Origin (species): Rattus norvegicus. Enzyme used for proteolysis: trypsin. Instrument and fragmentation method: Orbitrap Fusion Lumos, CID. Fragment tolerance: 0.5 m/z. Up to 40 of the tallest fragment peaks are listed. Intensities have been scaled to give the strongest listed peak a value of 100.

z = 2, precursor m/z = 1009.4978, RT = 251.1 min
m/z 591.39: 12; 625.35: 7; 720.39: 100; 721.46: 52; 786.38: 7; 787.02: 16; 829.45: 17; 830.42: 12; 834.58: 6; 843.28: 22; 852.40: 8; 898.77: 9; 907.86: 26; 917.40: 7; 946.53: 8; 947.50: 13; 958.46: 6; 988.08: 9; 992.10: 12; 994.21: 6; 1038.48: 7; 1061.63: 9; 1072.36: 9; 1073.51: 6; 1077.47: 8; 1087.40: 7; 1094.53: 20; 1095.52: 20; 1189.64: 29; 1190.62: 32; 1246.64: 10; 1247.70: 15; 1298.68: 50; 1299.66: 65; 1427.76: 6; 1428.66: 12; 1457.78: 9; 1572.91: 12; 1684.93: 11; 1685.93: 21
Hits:
#1 [+229.1629]-FTLEPEDQGPLDIEW - 99%
PTMs: a TMT 6/10/11-plex tag on the N-terminus
Mass error: -3.6 ppm
Intensity explained: 43%
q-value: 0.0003
Protein: Coxsackievirus and adenovirus receptor homolog (Cxadr, Q9R066)
Cleavage: one end was not made by the enzyme
Peak labels:
m/z 591.39: 12 [b3]; 625.35: 7 [none]; 720.39: 100 [b4]; 721.46: 52 [b4 isotope]; 786.38: 7 [none]; 787.02: 16 [none]; 829.45: 17 [y7]; 830.42: 12 [none]; 834.58: 6 [none]; 843.28: 22 [none]; 852.40: 8 [none]; 898.77: 9 [none]; 907.86: 26 [none]; 917.40: 7 [none]; 946.53: 8 [b6]; 947.50: 13 [none]; 958.46: 6 [none]; 988.08: 9 [none]; 992.10: 12 [none]; 994.21: 6 [none]; 1038.48: 7 [none]; 1061.63: 9 [b7]; 1072.36: 9 [none]; 1073.51: 6 [none]; 1077.47: 8 [none]; 1087.40: 7 [none]; 1094.53: 20 [none]; 1095.52: 20 [none]; 1189.64: 29 [b8]; 1190.62: 32 [none]; 1246.64: 10 [b9]; 1247.70: 15 [none]; 1298.68: 50 [y11]; 1299.66: 65 [none]; 1427.76: 6 [y12]; 1428.66: 12 [none]; 1457.78: 9 [none]; 1572.91: 12 [none]; 1684.93: 11 [b13]; 1685.93: 21 [none]